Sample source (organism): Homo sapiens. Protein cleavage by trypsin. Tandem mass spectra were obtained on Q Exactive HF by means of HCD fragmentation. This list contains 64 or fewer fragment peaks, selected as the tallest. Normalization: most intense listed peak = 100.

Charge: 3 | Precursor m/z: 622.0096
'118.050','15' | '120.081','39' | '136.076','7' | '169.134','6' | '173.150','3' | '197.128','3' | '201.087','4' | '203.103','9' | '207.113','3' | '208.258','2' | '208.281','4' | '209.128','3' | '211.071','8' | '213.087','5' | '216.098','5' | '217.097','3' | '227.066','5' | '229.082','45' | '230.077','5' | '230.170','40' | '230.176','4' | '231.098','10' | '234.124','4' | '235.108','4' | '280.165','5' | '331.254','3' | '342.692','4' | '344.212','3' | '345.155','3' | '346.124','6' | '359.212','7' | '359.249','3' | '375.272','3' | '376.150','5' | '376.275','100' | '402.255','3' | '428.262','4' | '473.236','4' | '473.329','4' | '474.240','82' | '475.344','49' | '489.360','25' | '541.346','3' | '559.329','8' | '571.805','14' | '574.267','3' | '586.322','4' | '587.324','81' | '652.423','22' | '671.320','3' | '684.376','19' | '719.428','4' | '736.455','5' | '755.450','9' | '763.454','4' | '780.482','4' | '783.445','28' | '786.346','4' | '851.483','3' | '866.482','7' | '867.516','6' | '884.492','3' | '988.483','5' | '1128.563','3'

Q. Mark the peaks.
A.
* 376.28 = y1
* 475.34 = y2
* 736.46 = y4
* 851.48 = y5
* 359.21 = b1
* 474.24 = b2
* 587.32 = b3
* 684.38 = b4
* 783.45 = b5
* 884.49 = b6
* 1128.56 = b8
* 359.25 = y1-NH3
* 719.43 = y4-NH3
* 866.48 = b6-H2O
* 559.33 = a3
* 755.45 = a5
* 169.13 = PV-CO internal
* 197.13 = PV internal
* 203.10 = TE-CO internal
* 213.09 = TE-H2O internal
* 230.08 = DN internal
* 231.10 = TE internal
* 346.12 = TED internal
* 120.08 = imm F
* 230.17 = tag ion

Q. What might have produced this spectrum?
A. [TMT6plex]-EDLPVTEDNFVK[TMT6plex]
Conf.: very high